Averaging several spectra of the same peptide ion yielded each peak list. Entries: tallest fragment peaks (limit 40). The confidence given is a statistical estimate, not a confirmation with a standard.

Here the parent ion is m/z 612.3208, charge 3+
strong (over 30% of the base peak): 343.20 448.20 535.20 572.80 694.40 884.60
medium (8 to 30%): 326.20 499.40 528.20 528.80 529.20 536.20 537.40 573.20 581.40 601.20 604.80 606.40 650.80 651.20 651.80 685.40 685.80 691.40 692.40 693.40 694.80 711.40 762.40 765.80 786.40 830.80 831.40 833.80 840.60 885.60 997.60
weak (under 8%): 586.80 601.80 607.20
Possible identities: {"AVIEQGLQSFAGVSC[+57.0215]IR": 0.90}
PTMs: carbamidomethylation on C15; Explained intensity: 46%; Bonds covered: 7 of 16; Order not shown by the fragments: A1-L7, Q8-F10, C15-I16
Peak annotations: y3 448.20, y4 535.20, y4 M+1 536.20, b10++ 537.40, b11++ 572.80, b12++ 601.20, p-H2O+++ 606.40, b13++ 650.80, b14-H2O++ 685.40, y6 691.40, y6 M+1 692.40, b7-H2O 693.40, b14++ 694.40, b7 711.40, y7 762.40, b16++ 830.80

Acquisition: Derived from Danio rerio. The fragments were produced by CID. Expect fragment mass errors of up to 0.5 m/z.